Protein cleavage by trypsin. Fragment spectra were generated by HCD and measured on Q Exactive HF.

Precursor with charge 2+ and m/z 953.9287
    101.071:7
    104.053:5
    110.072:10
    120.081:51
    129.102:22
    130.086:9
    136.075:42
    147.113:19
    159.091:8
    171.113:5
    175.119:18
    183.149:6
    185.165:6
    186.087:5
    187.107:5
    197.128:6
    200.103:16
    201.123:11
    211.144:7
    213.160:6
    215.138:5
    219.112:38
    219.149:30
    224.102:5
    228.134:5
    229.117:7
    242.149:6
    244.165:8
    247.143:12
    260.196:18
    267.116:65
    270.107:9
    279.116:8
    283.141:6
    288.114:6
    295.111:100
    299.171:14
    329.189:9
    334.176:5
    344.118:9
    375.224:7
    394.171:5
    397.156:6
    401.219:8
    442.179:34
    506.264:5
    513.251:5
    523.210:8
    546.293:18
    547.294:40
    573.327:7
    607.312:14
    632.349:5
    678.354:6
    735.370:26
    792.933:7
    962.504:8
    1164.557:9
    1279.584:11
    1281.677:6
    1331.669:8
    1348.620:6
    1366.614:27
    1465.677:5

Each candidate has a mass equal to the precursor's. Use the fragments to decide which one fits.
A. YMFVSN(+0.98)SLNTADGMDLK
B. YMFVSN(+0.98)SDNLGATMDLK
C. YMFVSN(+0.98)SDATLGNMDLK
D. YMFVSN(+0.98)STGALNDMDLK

Option: B; peptide: YMFVSN(+0.98)SDNLGATMDLK.

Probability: 99%
Peak assignments: {"M immonium": 104.053, "F immonium": 120.081, "y1-H2O+": 129.102, "y1-NH3+": 130.086, "Y immonium": 136.075, "y1+": 147.113, "internal LG": 171.113, "internal VS": 187.107, "internal DL-CO": 201.123, "internal FV-CO": 219.149, "internal NL": 228.134, "internal DL": 229.117, "internal LGA": 242.149, "internal FV": 247.143, "y2+": 260.196, "a2+": 267.116, "internal MF": 279.116, "b2+": 295.111, "internal FVS": 334.176, "y3+": 375.224, "b3+": 442.179, "y4+": 506.264, "y5+": 607.312, "y6+": 678.354, "y7+": 735.370, "y9+": 962.504, "y11+": 1164.557, "y12+": 1279.584, "y13+": 1366.614, "y14+": 1465.677}